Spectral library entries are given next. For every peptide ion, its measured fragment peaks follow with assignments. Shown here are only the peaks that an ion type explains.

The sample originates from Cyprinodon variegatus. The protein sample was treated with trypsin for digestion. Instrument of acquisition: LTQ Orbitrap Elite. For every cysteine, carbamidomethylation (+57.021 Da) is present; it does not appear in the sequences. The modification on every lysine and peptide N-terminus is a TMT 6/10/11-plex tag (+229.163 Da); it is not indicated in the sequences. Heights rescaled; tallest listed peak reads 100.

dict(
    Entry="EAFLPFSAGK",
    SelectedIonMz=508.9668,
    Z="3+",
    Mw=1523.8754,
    ions={120.081: (19, "imm(F)"), 217.134: (19, "internal PF-CO"), 230.171: (23, "cleaved tag"), 245.129: (5, "internal PF"), 331.218: (6, "a1"), 359.213: (12, "b1"), 376.276: (7, "y1"), 402.255: (10, "a2"), 430.250: (47, "b2"), 433.297: (41, "y2"), 504.335: (15, "y3"), 549.324: (23, "a3"), 577.319: (100, "b3"), 591.367: (31, "y4"), 662.407: (13, "a4"), 690.401: (48, "b4"), 720.428: (5, "y5-H2O"), 738.435: (10, "y5")}
)
How sure: secure, 99%

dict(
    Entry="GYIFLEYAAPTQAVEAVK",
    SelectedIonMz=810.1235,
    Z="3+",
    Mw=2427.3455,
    ions={101.071: (6, "imm(Q)"), 102.055: (6, "imm(E)"), 120.081: (10, "imm(F)"), 136.076: (39, "imm(Y)"), 171.112: (9, "internal AV"), 181.097: (4, "internal PT-H2O"), 199.107: (7, "internal PT"), 230.170: (31, "cleaved tag"), 243.134: (4, "internal LE"), 301.151: (4, "internal TQA"), 309.156: (9, "internal PTQ-H2O"), 327.166: (12, "internal PTQ"), 376.275: (31, "y1"), 398.204: (10, "internal APTQ"), 450.255: (30, "b2"), 475.344: (12, "y2"), 546.382: (25, "y3"), 563.340: (41, "b3"), 657.409: (5, "y4-H2O"), 675.425: (31, "y4"), 682.414: (6, "a4"), 710.408: (71, "b4"), 774.493: (23, "y5"), 823.493: (42, "b5"), 845.524: (14, "y6"), 924.534: (8, "a6"), 952.534: (100, "b6"), 1115.594: (25, "b7"), 1171.677: (6, "y9"), 1186.627: (23, "b8")}
)
How sure: secure, 99%

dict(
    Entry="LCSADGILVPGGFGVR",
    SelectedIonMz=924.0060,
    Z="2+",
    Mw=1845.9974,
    ions={158.092: (10, "y1-NH3"), 175.119: (32, "y1"), 212.104: (9, "internal PGG"), 230.170: (100, "cleaved tag"), 315.259: (35, "a1"), 343.254: (32, "b1"), 416.194: (13, "internal PGGFG"), 461.251: (8, "y4-NH3"), 503.287: (8, "b2"), 515.261: (10, "internal PGGFGV"), 535.299: (7, "y5"), 562.321: (7, "a3"), 590.315: (8, "b3"), 672.346: (28, "y7-NH3"), 689.374: (34, "y7"), 776.380: (35, "b5"), 788.443: (11, "y8"), 833.403: (52, "b6"), 918.486: (13, "a7"), 946.489: (25, "b7"), 1059.564: (21, "b8"), 1071.630: (93, "y11")}
)
How sure: secure, 99%